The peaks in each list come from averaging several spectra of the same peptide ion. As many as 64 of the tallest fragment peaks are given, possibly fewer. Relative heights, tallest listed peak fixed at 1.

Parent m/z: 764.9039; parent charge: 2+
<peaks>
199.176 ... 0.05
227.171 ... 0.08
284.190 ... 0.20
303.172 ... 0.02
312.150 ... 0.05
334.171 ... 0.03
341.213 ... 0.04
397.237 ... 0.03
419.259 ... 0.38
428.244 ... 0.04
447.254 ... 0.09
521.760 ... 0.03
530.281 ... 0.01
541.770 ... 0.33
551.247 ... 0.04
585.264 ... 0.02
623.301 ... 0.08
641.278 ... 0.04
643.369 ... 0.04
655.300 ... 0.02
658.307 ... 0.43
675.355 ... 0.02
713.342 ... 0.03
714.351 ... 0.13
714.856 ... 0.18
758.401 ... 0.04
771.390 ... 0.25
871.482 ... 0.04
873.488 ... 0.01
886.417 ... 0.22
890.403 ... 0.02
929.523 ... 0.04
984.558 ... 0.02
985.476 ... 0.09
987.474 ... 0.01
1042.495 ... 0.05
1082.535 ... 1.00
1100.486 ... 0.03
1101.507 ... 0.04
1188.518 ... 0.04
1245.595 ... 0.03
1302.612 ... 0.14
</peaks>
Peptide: LIGYPVDIPEEQR (confidence 99%)
Molecular formula: C69H109N17O22 | Calculated monoisotopic mass: 1527.7933 Da | Explained intensity: 81% | Cleavages seen: 8 of 12 | Order taken from the database: P9-E11, Q12-R13
Assigned peaks:
<peaks>
199.176 ... 0.05 = a2
227.171 ... 0.08 = b2
284.190 ... 0.20 = b3
303.172 ... 0.02 = y2
312.150 ... 0.05 = int. PVD
334.171 ... 0.03 = int. IGY
341.213 ... 0.04 = ?
397.237 ... 0.03 = ?
419.259 ... 0.38 = a4
428.244 ... 0.04 = ?
447.254 ... 0.09 = b4
521.760 ... 0.03 = ?
530.281 ... 0.01 = ?
541.770 ... 0.33 = y9++
551.247 ... 0.04 = ?
585.264 ... 0.02 = ?
623.301 ... 0.08 = y10++
641.278 ... 0.04 = y5-NH3
643.369 ... 0.04 = b6
655.300 ... 0.02 = ?
658.307 ... 0.43 = y5
675.355 ... 0.02 = ?
713.342 ... 0.03 = ?
714.351 ... 0.13 = ?
714.856 ... 0.18 = ?
758.401 ... 0.04 = b7
771.390 ... 0.25 = y6
871.482 ... 0.04 = b8
873.488 ... 0.01 = ?
886.417 ... 0.22 = y7
890.403 ... 0.02 = ?
929.523 ... 0.04 = ?
984.558 ... 0.02 = ?
985.476 ... 0.09 = y8
987.474 ... 0.01 = ?
1042.495 ... 0.05 = ?
1082.535 ... 1.00 = y9
1100.486 ... 0.03 = ?
1101.507 ... 0.04 = ?
1188.518 ... 0.04 = ?
1245.595 ... 0.03 = y10
1302.612 ... 0.14 = y11
</peaks>

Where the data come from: The specimen is from Zea mays. Fragmentation was carried out by CID.